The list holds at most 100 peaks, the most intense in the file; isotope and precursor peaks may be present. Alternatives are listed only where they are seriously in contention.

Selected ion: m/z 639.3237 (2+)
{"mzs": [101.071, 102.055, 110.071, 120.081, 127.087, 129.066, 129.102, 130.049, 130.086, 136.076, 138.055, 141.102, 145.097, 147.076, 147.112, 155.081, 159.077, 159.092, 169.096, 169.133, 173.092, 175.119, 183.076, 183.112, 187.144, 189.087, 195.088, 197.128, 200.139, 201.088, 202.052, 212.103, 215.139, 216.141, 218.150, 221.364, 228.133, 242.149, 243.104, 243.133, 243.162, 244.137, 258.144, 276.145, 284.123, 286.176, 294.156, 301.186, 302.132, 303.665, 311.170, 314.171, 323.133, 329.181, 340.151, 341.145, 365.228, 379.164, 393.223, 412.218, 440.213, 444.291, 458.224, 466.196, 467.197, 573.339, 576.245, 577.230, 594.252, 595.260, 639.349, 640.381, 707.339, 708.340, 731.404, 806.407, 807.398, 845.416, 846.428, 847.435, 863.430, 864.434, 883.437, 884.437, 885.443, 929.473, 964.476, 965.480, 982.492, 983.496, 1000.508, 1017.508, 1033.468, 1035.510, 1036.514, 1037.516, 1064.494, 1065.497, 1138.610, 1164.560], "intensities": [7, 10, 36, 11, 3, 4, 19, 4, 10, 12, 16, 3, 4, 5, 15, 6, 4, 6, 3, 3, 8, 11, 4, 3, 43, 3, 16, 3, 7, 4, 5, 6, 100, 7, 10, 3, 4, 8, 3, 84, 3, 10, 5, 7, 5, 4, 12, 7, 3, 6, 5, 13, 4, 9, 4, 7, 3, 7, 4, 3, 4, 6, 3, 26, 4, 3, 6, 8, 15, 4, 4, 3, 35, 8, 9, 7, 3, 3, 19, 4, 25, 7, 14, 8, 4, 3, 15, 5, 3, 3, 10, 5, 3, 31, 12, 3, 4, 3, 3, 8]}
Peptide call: unidentified
Precursor neutral mass: 1276.633 Da

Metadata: The study's record names Caenorhabditis elegans and Homo sapiens. Digestion of the proteins employed trypsin. Mass spectrometer Q Exactive HF, fragmentation HCD.